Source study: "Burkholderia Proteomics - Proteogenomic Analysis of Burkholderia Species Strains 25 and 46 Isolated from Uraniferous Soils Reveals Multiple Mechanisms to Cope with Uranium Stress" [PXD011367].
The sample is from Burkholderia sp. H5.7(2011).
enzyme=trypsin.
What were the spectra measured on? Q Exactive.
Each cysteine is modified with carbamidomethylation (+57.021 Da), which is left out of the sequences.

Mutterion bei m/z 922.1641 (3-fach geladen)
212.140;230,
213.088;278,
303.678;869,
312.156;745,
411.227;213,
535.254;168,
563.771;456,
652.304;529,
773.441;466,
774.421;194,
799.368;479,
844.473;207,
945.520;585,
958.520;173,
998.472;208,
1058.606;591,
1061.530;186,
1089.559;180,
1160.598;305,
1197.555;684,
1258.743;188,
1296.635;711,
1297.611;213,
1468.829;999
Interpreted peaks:
y7	773.441
y8	844.473
y9	945.520
y10	1058.606
y14	1468.829
b6	652.304
b7	799.368
b9	998.472
b10^2	535.254
b11^2	563.771
b12	1197.555
b13	1296.635
internal PD	213.088
internal VPD	312.156
Candidate: SHIDQAFAQAGAVPDVVLTAIDADVIK
Confidence: very likely
Elemental formula: C123H198N32O40
Theoretical neutral mass: 2763.4443 Da
Error: +9.5 ppm
Intensity explained: 72%